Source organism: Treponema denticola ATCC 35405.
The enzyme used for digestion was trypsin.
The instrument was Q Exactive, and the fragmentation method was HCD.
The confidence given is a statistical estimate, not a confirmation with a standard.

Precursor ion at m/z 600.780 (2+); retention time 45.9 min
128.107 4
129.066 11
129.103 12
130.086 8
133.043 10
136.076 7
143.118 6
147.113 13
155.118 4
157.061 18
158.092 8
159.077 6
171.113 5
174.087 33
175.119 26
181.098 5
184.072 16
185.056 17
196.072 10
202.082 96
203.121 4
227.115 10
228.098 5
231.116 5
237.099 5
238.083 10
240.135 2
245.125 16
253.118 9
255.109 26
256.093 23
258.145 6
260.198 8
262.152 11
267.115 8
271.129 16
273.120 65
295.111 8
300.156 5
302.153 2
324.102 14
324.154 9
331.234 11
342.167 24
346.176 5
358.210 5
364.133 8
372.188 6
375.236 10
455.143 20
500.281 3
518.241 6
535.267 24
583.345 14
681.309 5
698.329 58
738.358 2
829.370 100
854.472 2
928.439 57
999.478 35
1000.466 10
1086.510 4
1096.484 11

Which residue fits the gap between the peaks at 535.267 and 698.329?
The two peaks differ by 163.062; this matches tyrosine (Y), residue mass 163.063.

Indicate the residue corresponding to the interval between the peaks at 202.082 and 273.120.
A gap of 71.038 fits alanine (A), residue mass 71.037.

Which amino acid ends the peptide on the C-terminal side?
R, arginine.

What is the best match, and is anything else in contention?
NSAVMYC[Carbamidomethyl]ISR
Assignment confidence: confident, 99%

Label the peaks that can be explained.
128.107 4 none
129.066 11 none
129.103 12 none
130.086 8 none
133.043 10 imm(C(cam))
136.076 7 imm(Y)
143.118 6 int AV-CO
147.113 13 none
155.118 4 none
157.061 18 none
158.092 8 y1-NH3
159.077 6 int SA
171.113 5 int AV
174.087 33 a2
175.119 26 y1
181.098 5 none
184.072 16 b2-H2O
185.056 17 b2-NH3
196.072 10 none
202.082 96 b2
203.121 4 int VM-CO
227.115 10 none
228.098 5 none
231.116 5 int VM
237.099 5 none
238.083 10 none
240.135 2 int SAV-H2O
245.125 16 a3
253.118 9 none
255.109 26 b3-H2O
256.093 23 b3-NH3
258.145 6 int SAV
260.198 8 none
262.152 11 y2
267.115 8 int MY-CO
271.129 16 none
273.120 65 b3
295.111 8 int MY
300.156 5 none
302.153 2 int AVM
324.102 14 int YC[Carbamidomethyl]
324.154 9 none
331.234 11 none
342.167 24 none
346.176 5 none
358.210 5 y3-NH3
364.133 8 none
372.188 6 b4
375.236 10 y3
455.143 20 int MYC[Carbamidomethyl]
500.281 3 none
518.241 6 y4-NH3
535.267 24 y4
583.345 14 none
681.309 5 y5-NH3
698.329 58 y5
738.358 2 none
829.370 100 y6
854.472 2 none
928.439 57 y7
999.478 35 y8
1000.466 10 none
1086.510 4 y9
1096.484 11 none

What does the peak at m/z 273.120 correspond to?
The identity of the m/z 273.120 peak is b3: the first 3 residues (NSA), charge 1+.

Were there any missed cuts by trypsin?
No site was missed.

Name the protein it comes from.
Lipoprotein (TDE_2211, Q73KK7), residues 120 to 129.